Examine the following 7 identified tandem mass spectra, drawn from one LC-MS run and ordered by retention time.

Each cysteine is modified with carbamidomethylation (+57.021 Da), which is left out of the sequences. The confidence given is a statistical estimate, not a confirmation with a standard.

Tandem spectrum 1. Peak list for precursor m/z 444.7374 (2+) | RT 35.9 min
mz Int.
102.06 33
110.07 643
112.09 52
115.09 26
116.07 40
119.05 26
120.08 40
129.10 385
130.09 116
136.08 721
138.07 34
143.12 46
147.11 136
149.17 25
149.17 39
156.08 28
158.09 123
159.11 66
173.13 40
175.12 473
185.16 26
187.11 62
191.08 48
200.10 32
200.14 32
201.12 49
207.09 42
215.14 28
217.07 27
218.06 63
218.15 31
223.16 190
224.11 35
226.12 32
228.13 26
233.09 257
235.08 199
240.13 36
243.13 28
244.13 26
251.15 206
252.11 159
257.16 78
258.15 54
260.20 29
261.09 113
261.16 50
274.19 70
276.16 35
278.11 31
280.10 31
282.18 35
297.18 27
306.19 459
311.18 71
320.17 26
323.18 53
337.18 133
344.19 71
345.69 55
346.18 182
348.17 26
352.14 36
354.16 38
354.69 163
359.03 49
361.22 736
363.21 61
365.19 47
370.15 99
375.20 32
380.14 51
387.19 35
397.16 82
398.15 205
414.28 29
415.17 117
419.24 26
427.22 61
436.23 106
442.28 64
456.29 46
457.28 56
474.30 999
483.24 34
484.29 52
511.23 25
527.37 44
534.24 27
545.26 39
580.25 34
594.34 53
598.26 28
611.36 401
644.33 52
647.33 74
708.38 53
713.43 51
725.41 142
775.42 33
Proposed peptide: YNHLSVR (99%)
Neutral mass: 887.460 Da
Order taken from the database: none
Interpreted peaks: {"175.12": "y1 +R", "274.19": "y2 +V", "361.22": "y3 +S", "474.30": "y4 +L", "611.36": "y5 +H", "306.19": "y5²⁺", "725.41": "y6 +N", "363.21": "y6²⁺", "278.11": "b2 +YN", "415.17": "b3 +H", "158.09": "y1-NH3", "257.16": "y2-NH3", "344.19": "y3-NH3", "456.29": "y4-H2O", "457.28": "y4-NH3", "594.34": "y5-NH3", "297.18": "y5-H2O²⁺", "708.38": "y6-NH3", "354.69": "y6-NH3²⁺", "261.09": "b2-NH3", "397.16": "b3-H2O", "398.15": "b3-NH3", "511.23": "b4-NH3", "598.26": "b5-NH3", "436.23": "precursor-NH3²⁺", "159.11": "int. SV-CO", "173.13": "int. LS-CO", "187.11": "int. SV", "201.12": "int. LS", "223.16": "int. HL-CO", "224.11": "int. NH-CO", "251.15": "int. HL", "252.11": "int. NH", "365.19": "int. NHL", "110.07": "immonium H", "112.09": "immonium R-NH3", "136.08": "immonium Y"}

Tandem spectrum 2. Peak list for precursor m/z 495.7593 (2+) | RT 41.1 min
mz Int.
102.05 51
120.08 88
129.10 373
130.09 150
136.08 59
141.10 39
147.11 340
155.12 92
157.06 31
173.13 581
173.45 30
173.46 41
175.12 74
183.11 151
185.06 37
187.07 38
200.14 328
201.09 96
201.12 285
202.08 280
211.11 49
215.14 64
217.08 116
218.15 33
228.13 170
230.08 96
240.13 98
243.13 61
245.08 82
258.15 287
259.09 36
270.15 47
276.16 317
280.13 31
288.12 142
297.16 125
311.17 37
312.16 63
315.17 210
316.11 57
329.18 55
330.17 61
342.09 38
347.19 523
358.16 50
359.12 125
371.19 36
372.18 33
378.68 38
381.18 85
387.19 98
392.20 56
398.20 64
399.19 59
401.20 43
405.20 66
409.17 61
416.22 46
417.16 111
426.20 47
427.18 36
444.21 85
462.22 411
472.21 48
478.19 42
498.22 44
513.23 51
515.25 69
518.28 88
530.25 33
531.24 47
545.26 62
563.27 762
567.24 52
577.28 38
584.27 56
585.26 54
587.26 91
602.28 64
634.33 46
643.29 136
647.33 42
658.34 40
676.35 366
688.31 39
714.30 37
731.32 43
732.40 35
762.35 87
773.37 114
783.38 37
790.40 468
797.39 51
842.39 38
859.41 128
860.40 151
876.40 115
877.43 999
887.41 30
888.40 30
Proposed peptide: ISNLTDAEK (99%)
Neutral mass: 989.504 Da
Order taken from the database: none
Interpreted peaks: {"147.11": "y1 +K", "276.16": "y2 +E", "347.19": "y3 +A", "462.22": "y4 +D", "563.27": "y5 +T", "676.35": "y6 +L", "790.40": "y7 +N", "877.43": "y8 +S", "201.12": "b2 +IS", "315.17": "b3 +N", "129.10": "y1-H2O", "130.09": "y1-NH3", "258.15": "y2-H2O", "329.18": "y3-H2O", "330.17": "y3-NH3", "444.21": "y4-H2O", "545.26": "y5-H2O", "658.34": "y6-H2O", "773.37": "y7-NH3", "387.19": "y7-NH3²⁺", "859.41": "y8-H2O", "860.40": "y8-NH3", "183.11": "b2-H2O", "297.16": "b3-H2O", "173.13": "a2", "187.07": "int. DA", "200.14": "int. NL-CO", "201.09": "int. AE", "202.08": "int. SN", "215.14": "int. LT", "217.08": "int. TD", "228.13": "int. NL", "288.12": "int. TDA", "316.11": "int. DAE", "401.20": "int. LTDA", "416.22": "int. SNLT", "417.16": "int. TDAE", "102.05": "immonium E"}

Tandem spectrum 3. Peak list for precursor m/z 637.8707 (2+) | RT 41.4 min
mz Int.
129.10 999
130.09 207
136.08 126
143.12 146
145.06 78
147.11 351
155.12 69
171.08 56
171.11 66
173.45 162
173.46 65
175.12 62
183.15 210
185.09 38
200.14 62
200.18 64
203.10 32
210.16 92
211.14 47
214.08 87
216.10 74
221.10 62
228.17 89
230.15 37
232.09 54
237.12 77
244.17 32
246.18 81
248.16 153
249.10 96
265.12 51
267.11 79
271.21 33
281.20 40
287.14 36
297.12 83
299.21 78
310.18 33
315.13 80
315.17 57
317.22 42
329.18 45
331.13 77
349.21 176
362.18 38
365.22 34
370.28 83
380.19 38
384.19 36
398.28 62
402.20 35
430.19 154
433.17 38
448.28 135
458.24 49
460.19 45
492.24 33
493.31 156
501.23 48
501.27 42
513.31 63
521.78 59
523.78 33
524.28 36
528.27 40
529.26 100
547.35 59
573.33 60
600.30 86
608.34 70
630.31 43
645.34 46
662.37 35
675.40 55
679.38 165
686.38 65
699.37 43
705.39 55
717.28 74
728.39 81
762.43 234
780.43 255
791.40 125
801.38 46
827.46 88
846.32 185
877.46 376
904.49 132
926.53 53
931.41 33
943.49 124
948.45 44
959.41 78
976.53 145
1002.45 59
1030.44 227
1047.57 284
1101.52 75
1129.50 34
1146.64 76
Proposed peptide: KVAVDSGAVVTTK (99%)
Neutral mass: 1273.727 Da
Order taken from the database: none
Interpreted peaks: {"147.11": "y1 +K", "248.16": "y2 +T", "349.21": "y3 +T", "448.28": "y4 +V", "547.35": "y5 +V", "675.40": "y7 +GA", "762.43": "y8 +S", "877.46": "y9 +D", "976.53": "y10 +V", "1047.57": "y11 +A", "1146.64": "y12 +V", "228.17": "b2 +KV", "299.21": "b3 +A", "398.28": "b4 +V", "513.31": "b5 +D", "329.18": "b7²⁺ +SG", "728.39": "b8 +A", "827.46": "b9 +V", "926.53": "b10 +V", "129.10": "y1-H2O", "130.09": "y1-NH3", "230.15": "y2-H2O", "210.16": "b2-H2O", "211.14": "b2-NH3", "281.20": "b3-H2O", "200.18": "a2", "271.21": "a3", "370.28": "a4", "216.10": "int. SGA", "315.17": "int. SGAV", "331.13": "int. DSGA"}

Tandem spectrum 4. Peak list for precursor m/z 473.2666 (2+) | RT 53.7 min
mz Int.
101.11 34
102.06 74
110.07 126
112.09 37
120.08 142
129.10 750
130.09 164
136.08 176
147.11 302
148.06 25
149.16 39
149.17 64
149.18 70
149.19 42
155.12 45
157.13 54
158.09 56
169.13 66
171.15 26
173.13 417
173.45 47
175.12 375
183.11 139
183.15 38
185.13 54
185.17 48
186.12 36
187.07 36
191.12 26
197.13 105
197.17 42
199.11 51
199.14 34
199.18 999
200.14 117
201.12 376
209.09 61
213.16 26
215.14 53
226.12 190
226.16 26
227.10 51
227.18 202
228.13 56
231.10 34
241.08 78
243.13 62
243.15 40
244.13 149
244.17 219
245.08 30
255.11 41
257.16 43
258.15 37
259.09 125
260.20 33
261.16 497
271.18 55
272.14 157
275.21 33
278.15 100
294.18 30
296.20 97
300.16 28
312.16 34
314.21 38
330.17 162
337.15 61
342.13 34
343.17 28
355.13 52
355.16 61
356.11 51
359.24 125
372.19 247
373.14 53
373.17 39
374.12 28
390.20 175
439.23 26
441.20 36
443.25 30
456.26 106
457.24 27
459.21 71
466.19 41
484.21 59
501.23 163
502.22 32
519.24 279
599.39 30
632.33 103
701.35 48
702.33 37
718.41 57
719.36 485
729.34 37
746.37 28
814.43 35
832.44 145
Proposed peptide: ILSIEENK (99%)
Neutral mass: 944.519 Da
Order taken from the database: none
Interpreted peaks: {"147.11": "y1 +K", "261.16": "y2 +N", "390.20": "y3 +E", "519.24": "y4 +E", "632.33": "y5 +I", "719.36": "y6 +S", "832.44": "y7 +L", "227.18": "b2 +IL", "314.21": "b3 +S", "129.10": "y1-H2O", "130.09": "y1-NH3", "243.15": "y2-H2O", "244.13": "y2-NH3", "372.19": "y3-H2O", "373.17": "y3-NH3", "501.23": "y4-H2O", "701.35": "y6-H2O", "702.33": "y6-NH3", "814.43": "y7-H2O", "296.20": "b3-H2O", "199.18": "a2", "312.16": "int. SIE-H2O", "330.17": "int. SIE", "355.13": "int. EEN-H2O", "373.14": "int. EEN", "443.25": "int. LSIE", "459.21": "int. SIEE", "101.11": "immonium K", "102.06": "immonium E"}

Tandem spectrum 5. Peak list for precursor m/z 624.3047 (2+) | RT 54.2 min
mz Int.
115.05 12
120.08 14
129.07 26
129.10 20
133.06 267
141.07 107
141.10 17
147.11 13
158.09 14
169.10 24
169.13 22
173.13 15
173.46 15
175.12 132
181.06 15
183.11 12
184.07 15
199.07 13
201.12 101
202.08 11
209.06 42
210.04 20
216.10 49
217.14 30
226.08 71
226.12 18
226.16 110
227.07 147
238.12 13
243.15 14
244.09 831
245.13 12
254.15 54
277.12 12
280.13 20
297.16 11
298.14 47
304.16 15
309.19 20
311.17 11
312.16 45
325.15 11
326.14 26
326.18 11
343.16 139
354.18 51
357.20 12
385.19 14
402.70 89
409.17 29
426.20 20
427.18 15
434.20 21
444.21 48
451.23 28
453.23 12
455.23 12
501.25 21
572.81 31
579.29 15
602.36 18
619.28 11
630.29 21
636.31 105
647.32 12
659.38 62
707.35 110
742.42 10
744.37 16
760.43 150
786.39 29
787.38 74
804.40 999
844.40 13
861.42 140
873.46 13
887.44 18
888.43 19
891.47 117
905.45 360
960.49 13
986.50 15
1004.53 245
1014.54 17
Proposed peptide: DQVTPAGQFER (99%)
Neutral mass: 1246.595 Da
Order taken from the database: D1-Q2
Interpreted peaks: {"175.12": "y1 +R", "304.16": "y2 +E", "451.23": "y3 +F", "579.29": "y4 +Q", "636.31": "y5 +G", "707.35": "y6 +A", "354.18": "y6²⁺", "804.40": "y7 +P", "402.70": "y7²⁺", "905.45": "y8 +T", "453.23": "y8²⁺", "1004.53": "y9 +V", "244.09": "b2 +DQ", "343.16": "b3 +V", "444.21": "b4 +T", "158.09": "y1-NH3", "434.20": "y3-NH3", "619.28": "y5-NH3", "786.39": "y7-H2O", "787.38": "y7-NH3", "887.44": "y8-H2O", "888.43": "y8-NH3", "986.50": "y9-H2O", "226.08": "b2-H2O", "227.07": "b2-NH3", "325.15": "b3-H2O", "326.14": "b3-NH3", "426.20": "b4-H2O", "427.18": "b4-NH3", "216.10": "a2", "129.07": "int. AG", "141.10": "int. PA-CO", "169.10": "int. PA", "173.13": "int. VT-CO", "183.11": "int. VT-H2O", "201.12": "int. VT", "226.12": "int. PAG", "277.12": "int. FE", "501.25": "int. PAGQF", "630.29": "int. PAGQFE", "120.08": "immonium F"}

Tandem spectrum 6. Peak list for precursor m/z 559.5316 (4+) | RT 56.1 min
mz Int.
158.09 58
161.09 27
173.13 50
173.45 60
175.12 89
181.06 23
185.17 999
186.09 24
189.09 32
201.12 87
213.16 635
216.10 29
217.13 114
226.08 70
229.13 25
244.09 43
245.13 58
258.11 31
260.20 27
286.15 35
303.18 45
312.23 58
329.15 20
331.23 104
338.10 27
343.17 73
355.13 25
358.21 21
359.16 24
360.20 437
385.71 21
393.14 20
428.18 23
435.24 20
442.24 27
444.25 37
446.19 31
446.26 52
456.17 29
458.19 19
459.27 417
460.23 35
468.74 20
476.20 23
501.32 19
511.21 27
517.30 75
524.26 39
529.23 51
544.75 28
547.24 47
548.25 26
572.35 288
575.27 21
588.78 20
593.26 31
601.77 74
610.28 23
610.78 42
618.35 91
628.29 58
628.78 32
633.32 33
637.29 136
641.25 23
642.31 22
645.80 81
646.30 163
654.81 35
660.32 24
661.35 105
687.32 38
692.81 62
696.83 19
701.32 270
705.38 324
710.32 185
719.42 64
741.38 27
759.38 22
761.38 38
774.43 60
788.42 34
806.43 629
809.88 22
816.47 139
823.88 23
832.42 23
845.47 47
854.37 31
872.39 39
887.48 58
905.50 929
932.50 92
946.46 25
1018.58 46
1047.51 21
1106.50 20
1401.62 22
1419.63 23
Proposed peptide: ENETNAGRPHNAQPFLVGGAR (99%)
Neutral mass: 2234.097 Da
Order taken from the database: E1-N2, E3-R8, P9-H10, G19-A20
Interpreted peaks: {"175.12": "y1 +R", "303.18": "y3 +GA", "360.20": "y4 +G", "459.27": "y5 +V", "572.35": "y6 +L", "719.42": "y7 +F", "816.47": "y8 +P", "244.09": "b2 +EN", "872.39": "b8", "1106.50": "b10 +PH", "610.78": "b11²⁺ +N", "646.30": "b12²⁺ +A", "1419.63": "b13 +Q", "710.32": "b13²⁺", "158.09": "y1-NH3", "229.13": "y2-NH3", "286.15": "y3-NH3", "343.17": "y4-NH3", "442.24": "y5-NH3", "226.08": "b2-H2O", "355.13": "b3-H2O", "456.17": "b4-H2O", "641.25": "b6-H2O", "854.37": "b8-H2O", "544.75": "b10-H2O²⁺", "601.77": "b11-H2O²⁺", "637.29": "b12-H2O²⁺", "1401.62": "b13-H2O", "701.32": "b13-H2O²⁺", "823.88": "b15-NH3²⁺", "216.10": "a2", "186.09": "int. GGA", "358.21": "int. PFL"}
Probable second peptide in the scan: VIVTSTADAIK, charge 2, m/z 559.33; its peaks: b2 213.16, y2 260.20, b3 312.23, y3 331.23, y4 446.26, y5 517.30, y6 618.35, y7 705.38, y8 806.43, y9 905.50, y10 1018.58

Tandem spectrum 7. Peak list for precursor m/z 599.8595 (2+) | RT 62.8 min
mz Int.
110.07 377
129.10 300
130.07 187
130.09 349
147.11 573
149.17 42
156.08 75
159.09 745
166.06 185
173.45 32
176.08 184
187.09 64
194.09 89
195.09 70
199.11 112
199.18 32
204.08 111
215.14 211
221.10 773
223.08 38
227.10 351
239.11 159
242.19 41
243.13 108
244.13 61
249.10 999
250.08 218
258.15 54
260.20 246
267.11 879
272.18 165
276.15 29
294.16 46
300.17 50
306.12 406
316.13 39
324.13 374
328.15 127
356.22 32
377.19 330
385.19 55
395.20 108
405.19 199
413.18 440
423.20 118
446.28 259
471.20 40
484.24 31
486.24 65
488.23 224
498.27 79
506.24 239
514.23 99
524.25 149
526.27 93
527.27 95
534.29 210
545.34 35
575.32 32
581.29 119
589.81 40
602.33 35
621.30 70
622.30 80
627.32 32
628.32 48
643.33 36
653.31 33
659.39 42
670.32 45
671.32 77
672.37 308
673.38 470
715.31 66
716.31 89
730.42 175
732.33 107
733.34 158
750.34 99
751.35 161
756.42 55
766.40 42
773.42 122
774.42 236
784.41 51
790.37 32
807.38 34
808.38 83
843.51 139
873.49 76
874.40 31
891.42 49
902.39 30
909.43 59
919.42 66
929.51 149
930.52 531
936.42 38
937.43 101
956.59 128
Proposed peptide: EILLANRIEK (90%)
Neutral mass: 1197.704 Da
Order taken from the database: E1-I2, R7-E9
Interpreted peaks: {"147.11": "y1 +K", "545.34": "y4 +RIE", "659.39": "y5 +N", "730.42": "y6 +A", "843.51": "y7 +L", "956.59": "y8 +L", "243.13": "b2 +EI", "356.22": "b3 +L", "129.10": "y1-H2O", "130.09": "y1-NH3", "258.15": "y2-H2O", "215.14": "a2"}
Probable second peptide in the scan: EHGVTPEWIK, charge 2, m/z 598.31; its peaks: y2 260.20, b2 267.11, b3 324.13, b4 423.20, y3 446.28, b5 524.25, y4 575.32, b6 621.30, y5 672.37, b7 750.34, y6 773.42, y8 929.51, b8 936.42

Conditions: Sampled organism(s): Fusobacterium nucleatum subsp. nucleatum ATCC 23726. The sample: strain: ATCC 23726; material: cells; genome: NZ_CP028109.1. The peptides come from proteins digested with trypsin. How were the spectra acquired? On Orbitrap Fusion, using HCD.